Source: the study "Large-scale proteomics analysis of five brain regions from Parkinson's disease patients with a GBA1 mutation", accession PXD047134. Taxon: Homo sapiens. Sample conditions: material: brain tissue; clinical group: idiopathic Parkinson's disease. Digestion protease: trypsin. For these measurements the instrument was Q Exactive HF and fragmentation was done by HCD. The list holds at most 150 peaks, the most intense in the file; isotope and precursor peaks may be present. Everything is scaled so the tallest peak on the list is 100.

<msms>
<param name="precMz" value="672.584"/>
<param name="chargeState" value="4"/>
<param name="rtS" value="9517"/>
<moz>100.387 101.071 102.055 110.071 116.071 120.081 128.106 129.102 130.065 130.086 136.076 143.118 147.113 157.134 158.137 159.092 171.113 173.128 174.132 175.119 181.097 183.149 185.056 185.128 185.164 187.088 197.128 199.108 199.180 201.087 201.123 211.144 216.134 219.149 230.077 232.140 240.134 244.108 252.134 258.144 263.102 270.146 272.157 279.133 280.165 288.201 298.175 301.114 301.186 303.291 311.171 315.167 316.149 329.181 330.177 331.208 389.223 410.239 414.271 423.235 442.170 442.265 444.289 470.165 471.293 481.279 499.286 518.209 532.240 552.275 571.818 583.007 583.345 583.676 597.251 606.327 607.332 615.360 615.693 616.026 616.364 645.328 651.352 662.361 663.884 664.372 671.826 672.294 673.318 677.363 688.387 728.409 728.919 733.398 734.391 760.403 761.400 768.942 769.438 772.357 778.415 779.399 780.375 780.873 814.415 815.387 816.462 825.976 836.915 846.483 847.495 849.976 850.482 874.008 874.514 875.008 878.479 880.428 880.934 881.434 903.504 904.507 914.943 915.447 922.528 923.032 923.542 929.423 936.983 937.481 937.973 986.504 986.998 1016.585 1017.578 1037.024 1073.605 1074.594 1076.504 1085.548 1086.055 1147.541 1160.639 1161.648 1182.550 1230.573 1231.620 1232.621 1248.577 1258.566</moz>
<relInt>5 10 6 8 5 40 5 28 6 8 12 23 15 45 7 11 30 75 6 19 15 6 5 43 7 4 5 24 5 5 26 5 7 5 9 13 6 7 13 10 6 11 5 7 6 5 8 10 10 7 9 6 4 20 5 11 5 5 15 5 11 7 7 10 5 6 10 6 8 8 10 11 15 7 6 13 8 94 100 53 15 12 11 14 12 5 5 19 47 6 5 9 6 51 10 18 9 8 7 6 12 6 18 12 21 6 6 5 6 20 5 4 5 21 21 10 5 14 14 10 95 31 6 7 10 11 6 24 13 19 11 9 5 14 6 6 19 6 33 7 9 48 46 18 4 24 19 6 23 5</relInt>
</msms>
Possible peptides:
* TVDSDPTVLSIGGSKPEDMLWFHR | 90%
Modifications: none
Molecular formula: C119H183N31O38S
Protein: Probable E3 ubiquitin-protein ligase HECTD4 (HECTD4, Q9Y4D8)
Protein positions: 2911-2934
Taxon: Homo sapiens
Residues the ladder does not order: T1-V2, S4-D5, G12-K15, P16-L20, W21-H23
Labelled peaks: 102.055 [imm E], 110.071 [imm H], 120.081 [imm F], 159.092 [imm W], 173.128 [a2], 174.132 [a2 isotope], 175.119 [y1], 201.123 [b2], 240.134 [int SIG-H2O], 258.144 [int SIG], 280.165 [int PTV-H2O], 298.175 [int PTV], 315.167 [int SIGG], 316.149 [b3], 330.177 [int GGSK], 518.209 [b5], 597.251 [b6-H2O], 645.328 [y4], 780.375 [y13++], 780.873 [y13++ isotope], 815.387 [b8], 836.915 [y14++], 880.428 [y15++], 880.934 [y15++ isotope], 881.434 [y15++ 2nd isotope], 936.983 [y16++], 937.481 [y16++ isotope], 986.504 [y17++], 986.998 [y17++ isotope], 1037.024 [y18++], 1085.548 [y19++], 1086.055 [y19++ isotope], 1230.573 [y9], 1248.577 [b23-NH3++]